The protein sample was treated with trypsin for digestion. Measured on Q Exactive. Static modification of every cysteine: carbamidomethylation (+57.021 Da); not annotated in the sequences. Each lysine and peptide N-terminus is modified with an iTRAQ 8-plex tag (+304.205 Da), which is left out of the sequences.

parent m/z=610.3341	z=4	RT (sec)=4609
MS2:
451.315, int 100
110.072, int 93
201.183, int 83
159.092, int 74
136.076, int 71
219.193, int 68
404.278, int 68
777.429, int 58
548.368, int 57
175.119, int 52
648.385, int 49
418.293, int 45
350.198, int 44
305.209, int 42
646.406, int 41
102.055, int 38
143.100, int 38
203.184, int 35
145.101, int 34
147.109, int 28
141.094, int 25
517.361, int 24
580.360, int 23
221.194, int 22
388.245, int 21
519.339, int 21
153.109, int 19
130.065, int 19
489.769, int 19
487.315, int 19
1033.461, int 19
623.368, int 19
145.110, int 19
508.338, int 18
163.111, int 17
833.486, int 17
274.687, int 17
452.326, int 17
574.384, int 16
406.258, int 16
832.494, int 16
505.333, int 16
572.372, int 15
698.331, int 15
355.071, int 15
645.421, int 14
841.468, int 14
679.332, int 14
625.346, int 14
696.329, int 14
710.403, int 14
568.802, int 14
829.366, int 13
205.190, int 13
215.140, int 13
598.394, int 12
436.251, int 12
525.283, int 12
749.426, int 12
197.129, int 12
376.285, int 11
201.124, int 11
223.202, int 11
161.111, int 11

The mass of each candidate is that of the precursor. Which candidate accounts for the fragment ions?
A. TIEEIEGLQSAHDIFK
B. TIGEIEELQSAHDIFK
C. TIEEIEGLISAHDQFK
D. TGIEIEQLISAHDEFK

C; TIEEIEGLISAHDQFK. How many b and y ions match? 8 for A, 5 for B, 12 for C and 3 for D.

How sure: 99%
Labelled peaks: 102.06 is imm. E, 110.07 is imm. H, 305.21 is cleaved tag, 406.26 is b1, 451.32 is y1, 489.77 is y5^2+, 519.34 is b2, 525.28 is y6^2+, 568.80 is y7^2+, 598.39 is y2, 625.35 is y8^2+, 648.39 is b3, 710.40 is y10^2+, 777.43 is b4, 841.47 is y4